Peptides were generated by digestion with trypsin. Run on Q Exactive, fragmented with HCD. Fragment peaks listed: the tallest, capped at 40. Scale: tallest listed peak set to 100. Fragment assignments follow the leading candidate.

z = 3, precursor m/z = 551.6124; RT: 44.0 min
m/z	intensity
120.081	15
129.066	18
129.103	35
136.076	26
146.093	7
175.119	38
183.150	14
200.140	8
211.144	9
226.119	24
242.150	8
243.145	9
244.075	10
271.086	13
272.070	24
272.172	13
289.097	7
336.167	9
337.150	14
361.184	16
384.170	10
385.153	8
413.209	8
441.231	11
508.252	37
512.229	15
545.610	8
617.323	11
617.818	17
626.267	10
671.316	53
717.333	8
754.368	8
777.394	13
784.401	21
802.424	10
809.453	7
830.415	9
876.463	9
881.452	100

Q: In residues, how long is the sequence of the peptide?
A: Length: 13 residues.

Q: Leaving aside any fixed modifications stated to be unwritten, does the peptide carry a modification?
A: Yes, carbamidomethylation on C2.

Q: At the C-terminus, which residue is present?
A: The residue is arginine (R).

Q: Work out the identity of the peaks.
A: Imm-F = 120.081, Imm-Y = 136.076, y1 = 175.119, PL-CO internal = 183.150, PL internal = 211.144, IQ internal = 242.150, NK internal = 243.145, b2-H2O = 271.086, b2-NH3 = 272.070, b2 = 289.097, y3 = 361.184, b3-H2O = 384.170, b3-NH3 = 385.153, y7++ = 441.231, y4 = 508.252, b4-H2O = 512.229, parent-H2O+++ = 545.610, y10-H2O++ = 617.323, y10-NH3++ = 617.818, b5-H2O = 626.267, y5 = 671.316, b6-H2O = 754.368, y6 = 784.401, y7 = 881.452

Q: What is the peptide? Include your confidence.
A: QC[Carbamidomethyl]IQNKPLYFADR, almost certain, 99%

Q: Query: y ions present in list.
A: y1, y3, y4, y5, y6 and y7.

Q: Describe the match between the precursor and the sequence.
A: m/z calculated: 551.6120. Resulting error: +0.8 ppm.